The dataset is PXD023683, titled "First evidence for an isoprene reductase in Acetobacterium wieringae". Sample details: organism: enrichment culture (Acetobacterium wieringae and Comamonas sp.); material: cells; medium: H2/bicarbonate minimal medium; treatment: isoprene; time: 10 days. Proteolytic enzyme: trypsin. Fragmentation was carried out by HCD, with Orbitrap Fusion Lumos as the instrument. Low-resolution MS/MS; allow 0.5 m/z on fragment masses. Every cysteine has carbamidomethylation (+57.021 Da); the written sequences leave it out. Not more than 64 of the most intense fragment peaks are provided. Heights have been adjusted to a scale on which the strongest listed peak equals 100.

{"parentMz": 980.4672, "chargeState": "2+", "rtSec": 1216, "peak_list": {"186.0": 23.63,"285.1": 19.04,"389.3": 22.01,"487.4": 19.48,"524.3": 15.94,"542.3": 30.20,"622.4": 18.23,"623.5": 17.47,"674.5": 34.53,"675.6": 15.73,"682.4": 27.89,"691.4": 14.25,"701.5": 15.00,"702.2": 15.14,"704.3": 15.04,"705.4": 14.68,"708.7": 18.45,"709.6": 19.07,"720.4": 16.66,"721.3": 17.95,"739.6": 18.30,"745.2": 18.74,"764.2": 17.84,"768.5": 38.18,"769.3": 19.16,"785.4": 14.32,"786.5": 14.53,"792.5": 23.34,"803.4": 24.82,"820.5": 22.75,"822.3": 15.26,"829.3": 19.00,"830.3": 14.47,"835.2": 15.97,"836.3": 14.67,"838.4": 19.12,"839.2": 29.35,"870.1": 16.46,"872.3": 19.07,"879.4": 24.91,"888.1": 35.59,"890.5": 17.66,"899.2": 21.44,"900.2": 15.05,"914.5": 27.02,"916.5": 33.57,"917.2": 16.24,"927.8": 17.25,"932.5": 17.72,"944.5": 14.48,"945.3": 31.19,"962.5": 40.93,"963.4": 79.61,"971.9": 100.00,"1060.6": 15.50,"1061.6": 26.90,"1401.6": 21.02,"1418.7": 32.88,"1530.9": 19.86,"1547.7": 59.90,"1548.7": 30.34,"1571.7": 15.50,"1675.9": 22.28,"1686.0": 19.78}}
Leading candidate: ANVKENNEEEEEGVNKK, confident, 99%
Precursor mass error: +0.9 ppm
Share of listed intensity explained: 42%
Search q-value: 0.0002
Stretches of unproven order: N6-E8, E12-V14, N15-K17
Labelled peaks: b2+ = 186.0, b3+ = 285.1, y3+ = 389.3, b5-H2O+ = 524.3, b5+ = 542.3, y6+ = 674.5, y6+ 13C = 675.6, b14++ or y7-NH3+ = 786.5, y7+ = 803.4, y14++ = 838.4, y15++ = 888.1, y8-H2O+ = 914.5, y8+ = 932.5, y16++ = 945.3, p-H2O++ = 971.9, y9+ = 1061.6, y12-NH3+ = 1401.6, y12+ = 1418.7, y13+ = 1547.7, y13+ 13C = 1548.7, b14+ = 1571.7, y14+ = 1675.9